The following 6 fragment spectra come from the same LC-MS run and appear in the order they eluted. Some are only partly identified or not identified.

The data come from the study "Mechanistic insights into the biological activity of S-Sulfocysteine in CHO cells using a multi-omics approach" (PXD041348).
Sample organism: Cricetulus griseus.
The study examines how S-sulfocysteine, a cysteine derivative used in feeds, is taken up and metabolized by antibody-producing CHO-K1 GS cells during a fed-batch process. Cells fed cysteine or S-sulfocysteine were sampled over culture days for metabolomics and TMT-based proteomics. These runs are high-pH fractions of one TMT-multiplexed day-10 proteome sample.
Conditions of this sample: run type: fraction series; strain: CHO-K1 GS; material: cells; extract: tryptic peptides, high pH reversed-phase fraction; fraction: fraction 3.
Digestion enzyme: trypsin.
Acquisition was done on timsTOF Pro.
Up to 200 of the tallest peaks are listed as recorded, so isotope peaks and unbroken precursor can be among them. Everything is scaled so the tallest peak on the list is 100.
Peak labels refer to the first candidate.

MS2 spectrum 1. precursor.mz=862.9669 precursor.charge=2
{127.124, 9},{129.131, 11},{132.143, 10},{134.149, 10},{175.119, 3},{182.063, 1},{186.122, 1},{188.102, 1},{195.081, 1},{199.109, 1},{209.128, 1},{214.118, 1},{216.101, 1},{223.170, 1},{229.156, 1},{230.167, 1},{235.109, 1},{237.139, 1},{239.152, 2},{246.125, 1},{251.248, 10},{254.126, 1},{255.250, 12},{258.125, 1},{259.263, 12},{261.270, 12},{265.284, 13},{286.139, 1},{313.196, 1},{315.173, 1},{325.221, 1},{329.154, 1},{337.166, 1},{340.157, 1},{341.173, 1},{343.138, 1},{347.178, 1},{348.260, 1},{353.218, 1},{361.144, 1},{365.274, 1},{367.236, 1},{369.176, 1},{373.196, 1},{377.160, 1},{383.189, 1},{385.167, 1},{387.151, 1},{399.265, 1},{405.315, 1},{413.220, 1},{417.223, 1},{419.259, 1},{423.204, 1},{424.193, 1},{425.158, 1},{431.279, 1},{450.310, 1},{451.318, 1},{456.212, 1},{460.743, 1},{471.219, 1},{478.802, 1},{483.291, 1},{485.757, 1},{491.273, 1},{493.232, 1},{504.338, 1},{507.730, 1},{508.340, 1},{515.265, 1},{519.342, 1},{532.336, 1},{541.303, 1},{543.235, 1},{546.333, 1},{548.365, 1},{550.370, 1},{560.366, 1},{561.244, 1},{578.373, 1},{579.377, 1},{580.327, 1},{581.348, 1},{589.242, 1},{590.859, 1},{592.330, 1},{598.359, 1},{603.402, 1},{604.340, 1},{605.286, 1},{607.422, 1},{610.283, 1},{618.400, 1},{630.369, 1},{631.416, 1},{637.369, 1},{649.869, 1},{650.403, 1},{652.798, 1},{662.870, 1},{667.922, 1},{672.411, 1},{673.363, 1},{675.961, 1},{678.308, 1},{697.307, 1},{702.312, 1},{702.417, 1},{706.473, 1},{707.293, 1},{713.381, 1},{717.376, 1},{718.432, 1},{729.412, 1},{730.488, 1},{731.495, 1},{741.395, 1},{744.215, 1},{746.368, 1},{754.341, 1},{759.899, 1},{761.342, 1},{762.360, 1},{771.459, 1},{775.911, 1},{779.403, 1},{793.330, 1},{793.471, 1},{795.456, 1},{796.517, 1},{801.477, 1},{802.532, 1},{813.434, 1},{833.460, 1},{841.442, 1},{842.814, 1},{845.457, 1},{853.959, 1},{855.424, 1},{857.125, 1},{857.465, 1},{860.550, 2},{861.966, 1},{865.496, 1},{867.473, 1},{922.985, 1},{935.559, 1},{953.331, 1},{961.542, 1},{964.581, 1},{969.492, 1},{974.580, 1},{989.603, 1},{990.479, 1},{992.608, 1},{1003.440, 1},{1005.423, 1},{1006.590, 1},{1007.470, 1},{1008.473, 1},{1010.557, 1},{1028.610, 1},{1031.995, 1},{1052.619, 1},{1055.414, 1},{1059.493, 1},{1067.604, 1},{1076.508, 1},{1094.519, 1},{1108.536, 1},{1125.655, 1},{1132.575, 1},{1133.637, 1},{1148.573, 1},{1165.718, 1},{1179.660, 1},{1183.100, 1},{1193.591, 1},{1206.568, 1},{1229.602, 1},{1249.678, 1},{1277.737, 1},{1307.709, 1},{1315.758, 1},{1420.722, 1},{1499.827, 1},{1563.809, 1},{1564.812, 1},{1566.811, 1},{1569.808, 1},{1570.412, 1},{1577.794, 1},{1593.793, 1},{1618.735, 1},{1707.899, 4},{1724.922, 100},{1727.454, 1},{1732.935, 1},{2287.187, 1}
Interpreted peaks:
ion	m/z
parent	1724.922
tag reporter	129.131
tag reporter	132.143
tag reporter	134.149
tag reporter	127.124
y1	175.119
y10	1094.519
b3	631.416
b2	532.336
b4	718.432
b6	964.581
parent-H2O^2	853.959
y4	417.223
b1	419.259
b5	865.496
y11	1193.591
y7	761.342
b8	1179.660
a2	504.338
y10-H2O	1076.508
y3-NH3	329.154
y9-NH3	990.479
Leading candidate: [+304.2071]-NLVSFVSQEAGNR
Estimated confidence: toss-up
Next best: none close

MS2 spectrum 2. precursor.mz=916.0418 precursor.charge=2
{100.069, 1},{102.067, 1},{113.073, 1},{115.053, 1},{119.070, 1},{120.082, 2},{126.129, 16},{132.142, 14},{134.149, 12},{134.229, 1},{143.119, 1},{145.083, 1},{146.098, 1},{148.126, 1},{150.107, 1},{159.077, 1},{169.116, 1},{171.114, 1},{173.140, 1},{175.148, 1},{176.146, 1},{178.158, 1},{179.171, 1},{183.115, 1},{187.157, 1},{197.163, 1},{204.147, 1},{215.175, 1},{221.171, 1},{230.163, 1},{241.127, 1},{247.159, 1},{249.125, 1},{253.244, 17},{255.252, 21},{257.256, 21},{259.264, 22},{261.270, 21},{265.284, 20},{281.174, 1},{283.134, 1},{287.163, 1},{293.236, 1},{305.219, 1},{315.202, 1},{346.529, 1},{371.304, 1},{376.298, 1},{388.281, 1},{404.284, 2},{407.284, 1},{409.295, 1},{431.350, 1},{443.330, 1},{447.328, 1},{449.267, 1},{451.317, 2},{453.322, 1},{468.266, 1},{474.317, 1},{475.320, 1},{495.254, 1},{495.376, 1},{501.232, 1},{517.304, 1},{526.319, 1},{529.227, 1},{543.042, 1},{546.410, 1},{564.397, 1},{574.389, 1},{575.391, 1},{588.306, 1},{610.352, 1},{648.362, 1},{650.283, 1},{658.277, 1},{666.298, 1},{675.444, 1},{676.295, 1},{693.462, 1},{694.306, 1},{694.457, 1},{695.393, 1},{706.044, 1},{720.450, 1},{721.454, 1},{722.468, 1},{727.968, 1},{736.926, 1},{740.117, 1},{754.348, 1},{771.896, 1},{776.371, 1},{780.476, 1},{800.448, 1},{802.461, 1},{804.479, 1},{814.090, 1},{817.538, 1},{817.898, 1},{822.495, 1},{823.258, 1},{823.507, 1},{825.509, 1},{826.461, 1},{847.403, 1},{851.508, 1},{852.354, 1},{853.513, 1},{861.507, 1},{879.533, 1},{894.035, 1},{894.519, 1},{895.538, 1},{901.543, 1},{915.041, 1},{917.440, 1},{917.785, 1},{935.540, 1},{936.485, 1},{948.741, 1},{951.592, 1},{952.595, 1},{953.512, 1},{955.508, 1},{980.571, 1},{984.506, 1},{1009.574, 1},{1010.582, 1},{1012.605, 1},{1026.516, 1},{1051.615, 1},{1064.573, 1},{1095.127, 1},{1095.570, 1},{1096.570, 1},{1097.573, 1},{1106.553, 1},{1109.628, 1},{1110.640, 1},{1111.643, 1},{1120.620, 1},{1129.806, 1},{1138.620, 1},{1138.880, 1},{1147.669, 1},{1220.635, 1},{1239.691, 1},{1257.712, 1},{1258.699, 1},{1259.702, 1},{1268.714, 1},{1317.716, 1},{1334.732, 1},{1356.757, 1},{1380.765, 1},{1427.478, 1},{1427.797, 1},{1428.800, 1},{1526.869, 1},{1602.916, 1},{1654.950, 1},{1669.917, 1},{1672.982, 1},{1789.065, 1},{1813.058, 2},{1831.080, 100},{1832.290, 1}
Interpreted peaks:
ion	m/z
parent	1831.080
tag reporter	126.129
tag reporter	132.142
tag reporter	134.149
y1	451.317
b1	404.284
imm(F)	120.082
b2	475.320
b4	721.454
b3	574.389
y4	780.476
y5	851.508
b7	980.571
b8	1051.615
y7	1009.574
b3 13C	575.391
y10	1356.757
b9-H2O	1120.620
y8	1110.640
y9	1257.712
y8 13C	1111.643
b5	822.495
y11 13C	1428.800
y6-NH3	935.540
y11	1427.797
y3-H2O	675.444
y2	564.397
b6-H2O	861.507
b11	1380.765
b6	879.533
y9-H2O	1239.691
y7 13C	1010.582
a4	693.462
y6-NH3^2	468.266
a2	447.328
Leading candidate: [+304.2071]-VAVFTGTASEIK[+304.2071]
Estimated confidence: very likely
Next best: none close
Modified residues: a TMTpro tag on the N-terminus and a TMTpro tag on K12; Chemical formula: C71[13C]14H141N15[15N]4O24; Backbone bonds with an ion: 10 of 11; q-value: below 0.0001

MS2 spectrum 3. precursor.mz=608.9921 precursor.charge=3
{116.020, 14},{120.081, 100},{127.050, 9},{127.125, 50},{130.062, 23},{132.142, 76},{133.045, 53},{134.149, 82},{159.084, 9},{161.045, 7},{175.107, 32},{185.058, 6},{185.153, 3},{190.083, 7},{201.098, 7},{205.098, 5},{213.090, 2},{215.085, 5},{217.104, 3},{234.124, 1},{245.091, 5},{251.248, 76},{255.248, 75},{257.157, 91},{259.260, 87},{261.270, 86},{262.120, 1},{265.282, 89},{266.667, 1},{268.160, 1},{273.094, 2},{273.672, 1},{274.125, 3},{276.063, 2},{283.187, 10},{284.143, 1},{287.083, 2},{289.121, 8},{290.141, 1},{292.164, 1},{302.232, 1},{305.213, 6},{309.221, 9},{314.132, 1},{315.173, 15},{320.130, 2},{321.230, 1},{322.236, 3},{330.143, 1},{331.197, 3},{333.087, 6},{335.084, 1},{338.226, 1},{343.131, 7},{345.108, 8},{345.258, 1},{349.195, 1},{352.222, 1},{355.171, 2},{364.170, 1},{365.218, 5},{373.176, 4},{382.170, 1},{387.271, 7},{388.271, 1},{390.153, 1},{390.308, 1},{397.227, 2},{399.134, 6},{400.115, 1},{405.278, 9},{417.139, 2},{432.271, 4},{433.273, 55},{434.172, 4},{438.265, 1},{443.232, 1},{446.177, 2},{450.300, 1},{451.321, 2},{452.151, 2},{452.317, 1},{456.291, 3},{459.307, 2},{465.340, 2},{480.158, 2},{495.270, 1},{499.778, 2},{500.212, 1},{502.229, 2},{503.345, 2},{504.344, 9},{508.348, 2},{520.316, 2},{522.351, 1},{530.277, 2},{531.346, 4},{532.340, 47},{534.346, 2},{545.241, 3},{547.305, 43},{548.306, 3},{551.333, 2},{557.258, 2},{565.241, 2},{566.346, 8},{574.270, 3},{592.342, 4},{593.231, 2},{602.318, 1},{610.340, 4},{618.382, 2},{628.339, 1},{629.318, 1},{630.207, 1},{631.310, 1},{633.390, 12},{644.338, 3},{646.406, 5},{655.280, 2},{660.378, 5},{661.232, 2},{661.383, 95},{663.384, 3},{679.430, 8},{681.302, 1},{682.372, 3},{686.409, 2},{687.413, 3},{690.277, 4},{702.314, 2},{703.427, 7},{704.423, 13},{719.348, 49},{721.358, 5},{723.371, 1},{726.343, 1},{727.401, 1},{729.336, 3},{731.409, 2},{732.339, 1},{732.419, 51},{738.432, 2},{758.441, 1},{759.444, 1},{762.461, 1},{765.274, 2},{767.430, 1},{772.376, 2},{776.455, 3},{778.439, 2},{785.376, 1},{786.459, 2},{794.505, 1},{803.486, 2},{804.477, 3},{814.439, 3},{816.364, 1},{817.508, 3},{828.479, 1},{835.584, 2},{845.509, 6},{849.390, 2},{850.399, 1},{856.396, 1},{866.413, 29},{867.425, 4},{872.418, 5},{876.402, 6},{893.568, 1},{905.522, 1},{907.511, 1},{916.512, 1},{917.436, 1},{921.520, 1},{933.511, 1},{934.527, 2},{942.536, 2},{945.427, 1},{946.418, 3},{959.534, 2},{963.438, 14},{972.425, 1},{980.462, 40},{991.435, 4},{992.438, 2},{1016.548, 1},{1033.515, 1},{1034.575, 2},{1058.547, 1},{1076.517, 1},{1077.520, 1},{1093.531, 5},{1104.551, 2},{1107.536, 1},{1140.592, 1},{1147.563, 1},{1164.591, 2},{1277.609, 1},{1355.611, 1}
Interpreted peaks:
ion	m/z
imm(F)	120.081
b3	661.383
y2-NH3	257.157
tag reporter	134.149
tag reporter	132.142
b1	433.273
b4	732.419
tag reporter	127.125
y6	719.348
b2	532.340
y4	547.305
y8	980.462
y7	866.413
y8-NH3	963.438
a4	704.423
a3	633.390
a2	504.344
a1	405.278
y3	387.271
internal-GDC[+57.0215]	333.087
intact tag	305.213
b5	845.509
y9	1093.531
internal-FG	205.098
a5	817.508
y4 13C	548.306
y4-NH3	530.277
b6	959.534
internal-DC[+57.0215]	276.063
y6-NH3	702.314
y7-NH3	849.390
y10	1164.591
y9-NH3	1076.517
y9-NH3 13C	1077.520
internal-NF-CO	234.124
y3 13C	388.271
y10-NH3	1147.563
internal-NF	262.120
b5-NH3	828.479
y7-NH3 13C	850.399
Leading candidate: [+304.2071]-QVEAINFGDC[+57.0215]LVR
Estimated confidence: near certain
Next best: none close
Modified residues: a TMTpro tag on the N-terminus and carbamidomethylation on C10; Chemical formula: C73[13C]7H130N20[15N]2O24S; Backbone bonds with an ion: 9 of 12; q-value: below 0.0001

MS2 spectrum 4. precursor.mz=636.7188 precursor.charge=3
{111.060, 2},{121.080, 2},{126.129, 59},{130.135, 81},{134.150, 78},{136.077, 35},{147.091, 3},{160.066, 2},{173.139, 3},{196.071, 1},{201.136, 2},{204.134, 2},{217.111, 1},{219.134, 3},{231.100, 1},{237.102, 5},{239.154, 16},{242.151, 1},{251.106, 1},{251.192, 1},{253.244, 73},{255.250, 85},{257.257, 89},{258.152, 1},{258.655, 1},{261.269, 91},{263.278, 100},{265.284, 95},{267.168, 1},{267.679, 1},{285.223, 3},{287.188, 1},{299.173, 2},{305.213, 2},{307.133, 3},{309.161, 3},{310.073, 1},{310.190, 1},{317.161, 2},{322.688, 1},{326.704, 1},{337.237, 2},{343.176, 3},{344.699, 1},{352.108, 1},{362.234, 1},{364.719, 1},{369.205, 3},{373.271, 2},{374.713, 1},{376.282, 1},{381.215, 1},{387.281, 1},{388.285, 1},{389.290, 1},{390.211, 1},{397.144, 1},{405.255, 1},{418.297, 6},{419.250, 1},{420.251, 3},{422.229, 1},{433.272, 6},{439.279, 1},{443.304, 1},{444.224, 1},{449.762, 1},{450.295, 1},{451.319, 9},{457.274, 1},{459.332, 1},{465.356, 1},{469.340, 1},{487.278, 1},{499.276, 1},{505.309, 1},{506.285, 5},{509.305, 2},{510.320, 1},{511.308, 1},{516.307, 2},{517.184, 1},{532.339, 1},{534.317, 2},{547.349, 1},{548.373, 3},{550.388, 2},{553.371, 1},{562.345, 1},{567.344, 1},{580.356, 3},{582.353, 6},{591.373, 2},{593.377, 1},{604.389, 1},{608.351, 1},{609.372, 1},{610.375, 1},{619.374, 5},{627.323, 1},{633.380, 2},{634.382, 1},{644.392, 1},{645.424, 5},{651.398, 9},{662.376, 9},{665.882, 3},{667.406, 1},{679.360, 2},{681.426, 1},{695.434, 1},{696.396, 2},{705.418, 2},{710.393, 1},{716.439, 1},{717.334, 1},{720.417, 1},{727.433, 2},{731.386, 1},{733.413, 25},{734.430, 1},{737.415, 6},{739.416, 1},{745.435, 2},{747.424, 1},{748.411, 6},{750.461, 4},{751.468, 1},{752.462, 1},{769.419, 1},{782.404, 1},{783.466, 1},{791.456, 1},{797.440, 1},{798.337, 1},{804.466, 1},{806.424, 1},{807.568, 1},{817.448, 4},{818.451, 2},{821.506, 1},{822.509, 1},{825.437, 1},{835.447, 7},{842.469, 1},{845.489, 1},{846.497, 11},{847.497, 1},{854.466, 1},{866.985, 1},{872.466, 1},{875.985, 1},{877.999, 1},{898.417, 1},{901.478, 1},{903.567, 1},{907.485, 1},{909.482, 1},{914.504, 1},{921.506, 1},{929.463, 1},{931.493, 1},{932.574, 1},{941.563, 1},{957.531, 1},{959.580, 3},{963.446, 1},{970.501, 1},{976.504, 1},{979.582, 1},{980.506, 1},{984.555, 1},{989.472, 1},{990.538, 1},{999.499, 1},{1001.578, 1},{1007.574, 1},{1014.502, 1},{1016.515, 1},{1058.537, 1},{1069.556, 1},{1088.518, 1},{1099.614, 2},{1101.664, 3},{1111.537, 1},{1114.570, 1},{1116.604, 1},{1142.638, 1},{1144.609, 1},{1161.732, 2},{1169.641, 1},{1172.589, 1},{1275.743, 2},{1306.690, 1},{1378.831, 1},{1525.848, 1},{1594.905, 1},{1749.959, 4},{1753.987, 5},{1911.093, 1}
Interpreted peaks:
ion	m/z
tag reporter	130.135
tag reporter	134.150
tag reporter	126.129
b4	733.413
b5	846.497
b3	662.376
y3	651.398
y1	451.319
b1	433.272
y4	750.461
b6	959.580
y2	580.356
y3-H2O	633.380
a4	705.418
b2-H2O	516.307
intact tag	305.213
b2	534.317
b5 13C	847.497
y5	821.506
y3-H2O 13C	634.382
y2-H2O	562.345
y5 13C	822.509
y4 13C	751.468
y5-NH3	804.466
b6-H2O	941.563
Leading candidate: [+304.2071]-QTQAILQAVAEK[+304.2071]
Estimated confidence: very likely
Next best: none close
Modified residues: a TMTpro tag on the N-terminus and a TMTpro tag on K12; Chemical formula: C72[13C]14H148N18[15N]4O25; Backbone bonds with an ion: 11 of 11; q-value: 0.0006

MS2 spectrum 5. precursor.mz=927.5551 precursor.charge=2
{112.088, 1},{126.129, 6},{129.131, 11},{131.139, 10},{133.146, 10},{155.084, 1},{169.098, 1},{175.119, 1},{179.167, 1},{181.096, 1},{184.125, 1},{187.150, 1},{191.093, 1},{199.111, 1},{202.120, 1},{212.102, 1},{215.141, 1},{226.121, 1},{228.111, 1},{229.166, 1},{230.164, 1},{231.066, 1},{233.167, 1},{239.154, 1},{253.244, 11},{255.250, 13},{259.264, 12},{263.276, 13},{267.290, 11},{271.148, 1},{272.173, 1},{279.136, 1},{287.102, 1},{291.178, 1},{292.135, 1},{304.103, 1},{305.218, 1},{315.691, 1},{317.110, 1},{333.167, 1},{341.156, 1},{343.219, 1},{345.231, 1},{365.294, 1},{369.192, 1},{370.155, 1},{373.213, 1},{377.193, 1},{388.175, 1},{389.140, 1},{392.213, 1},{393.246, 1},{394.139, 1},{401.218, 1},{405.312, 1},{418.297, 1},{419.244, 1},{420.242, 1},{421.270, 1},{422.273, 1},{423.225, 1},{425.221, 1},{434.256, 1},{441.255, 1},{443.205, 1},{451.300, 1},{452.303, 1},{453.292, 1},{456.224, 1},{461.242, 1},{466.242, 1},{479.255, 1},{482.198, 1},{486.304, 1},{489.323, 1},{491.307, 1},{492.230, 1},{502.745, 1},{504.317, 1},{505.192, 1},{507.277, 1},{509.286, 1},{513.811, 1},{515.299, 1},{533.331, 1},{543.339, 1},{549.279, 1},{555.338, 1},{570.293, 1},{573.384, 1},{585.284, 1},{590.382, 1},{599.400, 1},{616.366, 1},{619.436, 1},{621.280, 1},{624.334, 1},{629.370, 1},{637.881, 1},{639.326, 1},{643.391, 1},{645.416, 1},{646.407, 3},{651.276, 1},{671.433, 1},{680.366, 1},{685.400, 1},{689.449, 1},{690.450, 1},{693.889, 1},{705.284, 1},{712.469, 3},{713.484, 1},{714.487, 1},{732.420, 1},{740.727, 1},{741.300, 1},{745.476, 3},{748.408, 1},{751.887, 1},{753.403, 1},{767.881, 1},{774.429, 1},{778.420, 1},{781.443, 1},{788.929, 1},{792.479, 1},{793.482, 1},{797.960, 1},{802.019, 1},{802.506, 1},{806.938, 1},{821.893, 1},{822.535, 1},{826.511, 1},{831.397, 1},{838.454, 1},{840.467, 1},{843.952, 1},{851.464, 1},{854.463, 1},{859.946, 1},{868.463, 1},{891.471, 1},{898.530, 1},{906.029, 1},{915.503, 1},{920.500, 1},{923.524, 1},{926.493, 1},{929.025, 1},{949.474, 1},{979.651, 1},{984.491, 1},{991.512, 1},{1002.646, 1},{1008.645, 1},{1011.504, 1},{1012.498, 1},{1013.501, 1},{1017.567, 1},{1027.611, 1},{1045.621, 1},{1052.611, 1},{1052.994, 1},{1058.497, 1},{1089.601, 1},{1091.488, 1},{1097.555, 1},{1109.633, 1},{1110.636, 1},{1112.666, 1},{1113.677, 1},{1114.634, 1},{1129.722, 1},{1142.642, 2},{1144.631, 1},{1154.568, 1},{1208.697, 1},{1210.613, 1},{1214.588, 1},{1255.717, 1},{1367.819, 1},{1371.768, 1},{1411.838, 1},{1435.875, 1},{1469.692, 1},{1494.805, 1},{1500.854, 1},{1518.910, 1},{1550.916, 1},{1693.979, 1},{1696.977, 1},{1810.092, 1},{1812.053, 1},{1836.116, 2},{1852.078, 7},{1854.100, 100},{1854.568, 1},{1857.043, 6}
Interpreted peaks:
ion	m/z
parent	1854.100
tag reporter	129.131
tag reporter	131.139
tag reporter	133.146
tag reporter	126.129
b4	745.476
b3	646.407
y6	712.469
b9	1142.642
b5	802.506
y1	175.119
b2	533.331
y10	1052.611
y12	1208.697
y11	1109.633
imm(R-NH3)	112.088
b1	420.242
y8	898.530
y4	486.304
y11 13C	1110.636
b8	1027.611
b10	1255.717
y8-NH3^2	441.255
y3	373.213
y2	272.173
Leading candidate: [+304.2071]-DLLVGPGADLLLTPR
Estimated confidence: very likely
Next best: none close
Modified residues: a TMTpro tag on the N-terminus; Chemical formula: C78[13C]7H145N19[15N]2O24; Backbone bonds with an ion: 13 of 14; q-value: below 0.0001

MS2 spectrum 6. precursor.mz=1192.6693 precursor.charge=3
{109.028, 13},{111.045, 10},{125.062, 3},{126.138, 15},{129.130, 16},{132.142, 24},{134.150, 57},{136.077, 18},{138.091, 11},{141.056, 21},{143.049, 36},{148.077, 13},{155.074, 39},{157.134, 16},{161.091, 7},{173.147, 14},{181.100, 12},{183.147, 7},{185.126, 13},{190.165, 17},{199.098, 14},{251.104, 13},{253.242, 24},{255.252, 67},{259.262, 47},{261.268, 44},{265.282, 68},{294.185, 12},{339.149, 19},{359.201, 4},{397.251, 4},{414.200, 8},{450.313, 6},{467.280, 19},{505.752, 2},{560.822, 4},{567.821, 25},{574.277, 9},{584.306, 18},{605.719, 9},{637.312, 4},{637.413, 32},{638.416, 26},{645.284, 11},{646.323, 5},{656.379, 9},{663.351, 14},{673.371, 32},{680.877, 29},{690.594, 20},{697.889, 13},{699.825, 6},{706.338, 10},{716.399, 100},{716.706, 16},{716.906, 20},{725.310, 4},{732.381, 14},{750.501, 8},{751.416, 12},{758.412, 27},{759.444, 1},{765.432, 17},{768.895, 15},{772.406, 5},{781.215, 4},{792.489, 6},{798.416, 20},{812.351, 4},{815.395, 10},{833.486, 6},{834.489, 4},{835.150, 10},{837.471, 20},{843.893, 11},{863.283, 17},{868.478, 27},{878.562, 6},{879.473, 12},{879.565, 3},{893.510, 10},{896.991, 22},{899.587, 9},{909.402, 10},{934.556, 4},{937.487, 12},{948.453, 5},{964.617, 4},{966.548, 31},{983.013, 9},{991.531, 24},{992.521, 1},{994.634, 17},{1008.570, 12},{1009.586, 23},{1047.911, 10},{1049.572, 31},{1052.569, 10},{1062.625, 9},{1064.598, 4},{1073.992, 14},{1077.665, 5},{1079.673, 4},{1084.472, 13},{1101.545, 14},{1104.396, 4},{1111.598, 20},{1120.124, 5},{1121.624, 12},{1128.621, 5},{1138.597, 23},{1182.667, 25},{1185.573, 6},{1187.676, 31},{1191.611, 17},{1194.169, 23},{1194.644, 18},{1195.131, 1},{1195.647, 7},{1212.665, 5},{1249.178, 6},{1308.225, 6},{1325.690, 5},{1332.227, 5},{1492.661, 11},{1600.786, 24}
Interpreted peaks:
ion	m/z
y10-NH3^2	716.399
tag reporter	134.150
y3	637.413
y3 13C	638.416
tag reporter	132.142
y10-NH3^2 13C	716.906
tag reporter	129.130
y4	750.501
y5	878.562
y16-NH3^2	1064.598
y5 13C	879.565
Leading candidate: [+304.2071]-SILDTVGELQAIELNLNQNQISQISVK[+304.2071]
Estimated confidence: toss-up
Next best: none close